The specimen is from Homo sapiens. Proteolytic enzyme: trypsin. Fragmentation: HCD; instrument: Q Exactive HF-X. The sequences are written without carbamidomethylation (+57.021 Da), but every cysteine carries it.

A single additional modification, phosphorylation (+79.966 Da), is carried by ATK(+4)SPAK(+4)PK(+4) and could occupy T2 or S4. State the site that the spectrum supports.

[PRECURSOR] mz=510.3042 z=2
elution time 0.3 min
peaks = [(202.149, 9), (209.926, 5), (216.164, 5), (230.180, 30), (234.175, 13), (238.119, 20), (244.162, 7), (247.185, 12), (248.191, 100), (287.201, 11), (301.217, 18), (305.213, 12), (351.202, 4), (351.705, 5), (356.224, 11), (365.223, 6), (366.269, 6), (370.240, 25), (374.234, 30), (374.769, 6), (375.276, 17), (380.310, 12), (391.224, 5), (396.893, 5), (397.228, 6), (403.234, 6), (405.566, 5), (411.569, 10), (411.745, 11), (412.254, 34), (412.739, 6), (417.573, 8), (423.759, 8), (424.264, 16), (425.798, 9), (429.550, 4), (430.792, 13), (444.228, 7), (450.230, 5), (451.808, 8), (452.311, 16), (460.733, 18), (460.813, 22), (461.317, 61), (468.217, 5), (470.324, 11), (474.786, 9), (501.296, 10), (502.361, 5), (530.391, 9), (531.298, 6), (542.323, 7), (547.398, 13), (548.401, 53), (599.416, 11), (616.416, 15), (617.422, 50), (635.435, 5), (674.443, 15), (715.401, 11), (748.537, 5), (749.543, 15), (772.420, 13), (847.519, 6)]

Looking at b3 at 305.213, y7++ at 424.264 and y6 at 715.401, the match is with S4, not with T2. Position of the modification: S4. Written out: ATK(+4)S(ph)PAK(+4)PK(+4).

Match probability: 99%
Interpreted peaks:
internal-TK(+4)-H2O: 216.164
y2-H2O: 230.180
internal-TK(+4): 234.175
y2: 248.191
b3-H2O: 287.201
internal-PAK(+4): 301.217
b3: 305.213
b4-H3PO4: 374.234
y7-H3PO4++: 375.276
y3: 380.310
y7++: 424.264
y8-H3PO4++: 425.798
prec-H3PO4++: 461.317
internal-K(+4)S(ph)PA: 468.217
y8++: 474.786
prec-H2O++: 501.296
b6-H3PO4: 542.323
y5: 548.401
y6-H3PO4: 617.422
b7-H3PO4: 674.443
y6: 715.401
y7-H3PO4: 749.543
b7: 772.420
y7: 847.519